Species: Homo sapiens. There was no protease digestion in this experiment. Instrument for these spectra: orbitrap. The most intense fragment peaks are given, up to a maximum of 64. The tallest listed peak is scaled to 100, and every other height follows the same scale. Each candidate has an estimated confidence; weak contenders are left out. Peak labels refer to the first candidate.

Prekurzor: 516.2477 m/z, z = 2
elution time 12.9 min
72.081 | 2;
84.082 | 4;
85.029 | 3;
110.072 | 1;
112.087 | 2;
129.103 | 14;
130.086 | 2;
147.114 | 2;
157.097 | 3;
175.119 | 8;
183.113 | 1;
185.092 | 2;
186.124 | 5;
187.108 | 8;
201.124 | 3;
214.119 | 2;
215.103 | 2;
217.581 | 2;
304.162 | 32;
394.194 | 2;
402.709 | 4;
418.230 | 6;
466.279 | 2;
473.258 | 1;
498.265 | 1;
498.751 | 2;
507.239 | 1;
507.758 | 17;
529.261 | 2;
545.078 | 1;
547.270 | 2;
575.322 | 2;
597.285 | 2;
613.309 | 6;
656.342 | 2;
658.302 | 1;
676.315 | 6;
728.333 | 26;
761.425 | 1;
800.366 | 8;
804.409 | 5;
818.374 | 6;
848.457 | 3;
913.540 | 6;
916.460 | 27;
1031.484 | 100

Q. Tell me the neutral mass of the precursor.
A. Taking the proton mass 1.00728 off the m/z and then multiplying by 2 gives 1030.481 Da.

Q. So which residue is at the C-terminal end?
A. R, that is, arginine.

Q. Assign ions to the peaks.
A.
72.08 imm(V)
112.09 imm(R-NH3)
175.12 y1
187.11 a2
214.12 int(VGG)
215.10 b2
304.16 y2
507.24 precursor-H2O^2
613.31 b6
728.33 b7
800.37 y7-NH3
916.46 y8
1031.48 precursor

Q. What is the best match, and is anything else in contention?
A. DVGGQRDER
ID confidence: 0.95
Looks chimeric with: EVKEEPSSK, 2+, precursor 516.76. Ions: y1 147.11, y4 418.23, y5 547.27, y6 676.32, y7 804.41